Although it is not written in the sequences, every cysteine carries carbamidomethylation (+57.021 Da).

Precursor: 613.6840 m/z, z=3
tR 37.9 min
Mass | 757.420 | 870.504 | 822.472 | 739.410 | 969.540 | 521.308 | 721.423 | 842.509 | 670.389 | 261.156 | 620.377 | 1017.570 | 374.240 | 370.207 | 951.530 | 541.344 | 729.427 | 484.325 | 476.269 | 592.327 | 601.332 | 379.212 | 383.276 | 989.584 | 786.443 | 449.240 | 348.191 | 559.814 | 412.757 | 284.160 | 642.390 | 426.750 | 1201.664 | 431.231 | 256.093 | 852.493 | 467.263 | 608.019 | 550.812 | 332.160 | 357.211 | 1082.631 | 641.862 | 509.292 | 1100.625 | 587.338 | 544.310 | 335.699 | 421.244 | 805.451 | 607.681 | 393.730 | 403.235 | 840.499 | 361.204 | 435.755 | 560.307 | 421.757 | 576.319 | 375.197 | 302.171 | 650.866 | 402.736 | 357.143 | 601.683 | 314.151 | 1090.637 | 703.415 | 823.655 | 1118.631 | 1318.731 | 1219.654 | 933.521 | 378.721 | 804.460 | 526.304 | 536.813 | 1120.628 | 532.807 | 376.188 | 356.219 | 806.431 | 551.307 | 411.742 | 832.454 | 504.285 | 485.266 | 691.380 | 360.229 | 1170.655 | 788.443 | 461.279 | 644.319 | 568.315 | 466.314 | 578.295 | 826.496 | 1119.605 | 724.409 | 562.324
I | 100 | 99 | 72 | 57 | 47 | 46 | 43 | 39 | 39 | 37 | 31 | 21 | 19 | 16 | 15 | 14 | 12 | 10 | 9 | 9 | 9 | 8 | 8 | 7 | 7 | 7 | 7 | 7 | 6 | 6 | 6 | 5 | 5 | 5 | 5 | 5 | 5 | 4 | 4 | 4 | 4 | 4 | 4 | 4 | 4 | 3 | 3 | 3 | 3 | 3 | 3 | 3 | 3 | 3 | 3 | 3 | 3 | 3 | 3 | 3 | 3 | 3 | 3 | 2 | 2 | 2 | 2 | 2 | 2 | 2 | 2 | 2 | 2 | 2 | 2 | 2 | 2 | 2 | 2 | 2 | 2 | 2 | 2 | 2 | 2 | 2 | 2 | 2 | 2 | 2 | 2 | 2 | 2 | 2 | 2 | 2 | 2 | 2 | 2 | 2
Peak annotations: b(7) at 757.420, b(8) at 870.504, y(7) at 822.472, b(7)-H2O at 739.410, y(8) at 969.540, y(4) at 521.308, y(6) at 721.423, a(8) at 842.509, b(6) at 670.389, y(2) at 261.156, y(5) at 620.377, b(9) at 1017.570, y(3) at 374.240, b(7)-H2O^2 at 370.207, y(8)-H2O at 951.530, b(5) at 541.344, a(7) at 729.427, b(4) at 484.325, y(8)-H2O^2 at 476.269, b(11)-H2O^2 at 601.332, b(7)^2 at 379.212, b(3) at 383.276, a(9) at 989.584, internal SLFT at 449.240, internal SLF at 348.191, b(10)^2 at 559.814, internal TTV-H2O at 284.160, a(6) at 642.390, b(8)-H2O^2 at 426.750, b(11)-H2O at 1201.664, b(8)-H2O at 852.493, precursor-H2O^3 13C at 608.019, b(10)-H2O^2 at 550.812, y(3)-NH3 at 357.211, y(9) at 1082.631, b(9)^2 at 509.292, b(10)-H2O at 1100.625, b(6)^2 at 335.699, y(7)-NH3 at 805.451, precursor-H2O^3 at 607.681, b(8)^2 at 435.755, y(10)-H2O^2 at 576.319, internal TTV at 302.171, b(12)-H2O^2 at 650.866, y(7)-H2O^2 at 402.736, y(6)-H2O at 703.415, b(10) at 1118.631, b(12) at 1318.731, b(11) at 1219.654, y(7)-H2O at 804.460, y(9)-H2O^2 at 532.807, b(10)-NH3^2 at 551.307, y(7)^2 at 411.742, y(4)-NH3 at 504.285, y(8)^2 at 485.266, internal VFL at 360.229, internal TVFL at 461.279, b(4)-H2O at 466.314, b(13)-H2O^2 at 724.409
Putative peptide: RLLTGESLFTTVFLNK
Chance of being right: 99%
Other possibilities: n/a
Mods: none; Formula: C85H139N21O24; Theoretical neutral mass: 1838.0302 Da; Intensity explained: 88%; Backbone bonds with an ion: 12 of 15; Residues whose order the peaks leave open: R1-L3, N15-K16

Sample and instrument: Sampled organism(s): Myxococcus xanthus. The study asks how the diguanylate cyclase DmxA is recruited to the cell division site in Myxococcus xanthus and how its cytokinesis-timed c-di-GMP burst yields phenotypically similar daughter cells. Proximity labelling with miniTurbo-tagged baits (DmxA, FtsK) versus an sfGFP-miniTurbo control was used in cephalexin-treated cells to find divisome partners. Sample conditions: material: cells; treatment: biotin 100 µM and cephalexin 35 µg/ml; time: 4 h; medium: 1% CTT liquid medium; extract: streptavidin enrichment of biotinylated proteins, on-bead tryptic digest. Peptides were produced with trypsin as the protease. Spectra from Orbitrap Exploris 480, fragmentation method HCD.